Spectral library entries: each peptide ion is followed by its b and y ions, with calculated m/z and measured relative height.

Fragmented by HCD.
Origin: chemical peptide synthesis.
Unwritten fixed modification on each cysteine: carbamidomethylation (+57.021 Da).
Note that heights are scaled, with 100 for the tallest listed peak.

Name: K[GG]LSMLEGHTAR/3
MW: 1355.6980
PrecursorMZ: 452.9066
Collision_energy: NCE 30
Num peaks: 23
175.119 11 y1
242.635 14 y4(2+)
246.156 7 y2
271.146 23 y5(2+)
335.667 11 y6(2+)
347.204 31 y3
356.229 7 b2
392.209 28 y7(2+)
437.229 3 b7(2+)
443.261 5 b3
457.729 20 y8(2+)
484.263 19 y4
501.245 100 y9(2+)
541.284 61 y5
557.787 28 y10(2+)
574.302 9 b4
670.327 61 y6
687.386 8 b5
783.411 40 y7
816.428 2 b6
914.451 8 y8
1001.483 13 y9
1114.567 4 y10

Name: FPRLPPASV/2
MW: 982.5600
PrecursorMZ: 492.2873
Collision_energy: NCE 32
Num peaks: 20
118.086 35 y1
205.118 86 y2
245.128 1 b2
257.660 4 b4(2+)
306.187 58 b5(2+)
354.713 13 b6(2+)
373.208 7 y4
390.232 7 b7(2+)
401.230 16 b3
418.753 3 y8(2+)
433.748 8 b8(2+)
470.261 14 y5
514.314 48 b4
583.345 2 y6
611.366 10 b5
708.419 1 b6
739.446 7 y7
779.456 100 b7
836.499 16 y8
866.488 32 b8

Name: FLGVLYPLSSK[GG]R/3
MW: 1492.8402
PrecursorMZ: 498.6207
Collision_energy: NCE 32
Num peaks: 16
175.119 5 y1
261.160 15 b2
296.164 2 y4(2+)
318.181 11 b3
401.233 53 y6(2+)
417.250 15 b4
482.764 12 y7(2+)
504.289 15 y3
530.334 11 b5
591.321 95 y4
693.397 12 b6
704.405 31 y5
790.450 1 b7
801.458 100 y6
964.521 12 y7
1077.598 3 b10

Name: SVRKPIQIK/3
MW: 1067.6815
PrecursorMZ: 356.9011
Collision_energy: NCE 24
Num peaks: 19
147.113 43 y1
187.108 17 b2
236.156 5 b4(2+)
260.197 12 y2
284.682 18 b5(2+)
299.700 84 y5(2+)
341.224 16 b6(2+)
343.209 7 b3
388.255 21 y3
405.253 21 b7(2+)
441.798 55 y7(2+)
461.795 55 b8(2+)
471.304 100 b4
491.332 16 y8(2+)
501.340 30 y4
598.392 37 y5
681.441 12 b6
726.487 5 y6
809.499 7 b7

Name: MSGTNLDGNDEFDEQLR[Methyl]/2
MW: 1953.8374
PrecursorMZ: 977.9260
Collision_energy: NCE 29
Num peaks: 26
189.135 16 y1
219.080 9 b2
276.101 5 b3
302.219 11 y2
377.149 9 b4
430.277 16 y3
491.192 12 b5
559.320 26 y4
604.276 17 b6
674.347 27 y5
719.303 13 b7
732.834 5 y12(2+)
789.855 2 y13(2+)
821.415 33 y6
868.890 4 y15(2+)
890.367 2 b9
912.406 6 y16(2+)
950.458 29 y7
1005.394 2 b10
1065.485 31 y8
1134.437 1 b11
1179.528 21 y9
1236.549 72 y10
1351.576 100 y11
1464.660 25 y12
1578.703 11 y13

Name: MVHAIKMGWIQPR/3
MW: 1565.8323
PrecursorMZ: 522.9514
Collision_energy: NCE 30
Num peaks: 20
175.119 11 y1
231.116 14 b2
272.172 30 y2
350.200 3 y5(2+)
368.175 38 b3
400.230 38 y3
439.212 24 b4
508.279 35 y8(2+)
513.314 59 y4
552.296 16 b5
564.821 19 y9(2+)
600.340 49 y10(2+)
668.869 100 y11(2+)
699.394 22 y5
718.403 14 y12(2+)
756.415 76 y6
887.456 49 y7
1015.551 19 y8
1128.635 19 y9
1199.672 5 y10

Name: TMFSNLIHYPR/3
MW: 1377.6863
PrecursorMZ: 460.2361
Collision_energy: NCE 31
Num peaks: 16
175.119 8 y1
233.095 22 b2
272.172 28 y2
286.651 13 y4(2+)
343.193 6 y5(2+)
399.735 7 y6(2+)
435.235 38 y3
456.756 17 y7(2+)
500.272 45 y8(2+)
572.294 100 y4
573.806 83 y9(2+)
639.327 10 y10(2+)
685.378 56 y5
798.462 16 y6
912.505 18 y7
999.537 14 y8

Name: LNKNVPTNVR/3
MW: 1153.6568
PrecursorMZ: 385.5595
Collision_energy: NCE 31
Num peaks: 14
175.119 11 y1
228.134 6 b2
274.187 7 y2
293.669 29 y5(2+)
356.229 5 b3
384.224 2 b7(2+)
388.230 23 y3
464.272 1 y8(2+)
470.272 29 b4
489.278 50 y4
521.294 2 y9(2+)
586.331 100 y5
685.399 10 y6
799.442 18 y7